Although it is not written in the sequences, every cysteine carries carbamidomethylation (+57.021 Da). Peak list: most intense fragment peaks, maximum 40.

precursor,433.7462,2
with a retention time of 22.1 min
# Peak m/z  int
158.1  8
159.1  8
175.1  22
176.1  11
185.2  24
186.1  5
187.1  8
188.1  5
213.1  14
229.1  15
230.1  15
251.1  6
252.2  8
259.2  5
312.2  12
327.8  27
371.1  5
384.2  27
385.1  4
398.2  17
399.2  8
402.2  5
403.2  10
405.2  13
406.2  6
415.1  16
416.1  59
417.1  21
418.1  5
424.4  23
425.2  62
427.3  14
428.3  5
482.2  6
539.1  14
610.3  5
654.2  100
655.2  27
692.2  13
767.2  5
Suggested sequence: VIDNIHR
Assignment confidence: 99%
Competing matches: none
Mods: none
Elemental formula: C37H63N13O11
Monoisotopic mass: 865.4770 Da
Precursor error: +1.0 ppm
Intensity explained: 54%
Backbone bonds with an ion: 6 of 6
Measured neutral mass: 865.478 Da
Peaks accounted for: 158.1 [y1-NH3], 175.1 [y1], 185.2 [a2], 213.1 [b2], 312.2 [y2], 327.8 [y5++], 384.2 [y6++], 425.2 [y3], 539.1 [y4], 654.2 [y5], 655.2 [y5 iso1], 692.2 [b6], 767.2 [y6]

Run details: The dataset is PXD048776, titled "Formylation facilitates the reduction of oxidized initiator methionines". Sample source (organism): Escherichia coli. Experimental condition: method: C18 nanoLC, Orbitrap Fusion Lumos, positive mode, DDA CID. Proteins were digested with trypsin. The data were collected using CID fragmentation. The fragment scans are low resolution (about ±0.5 m/z).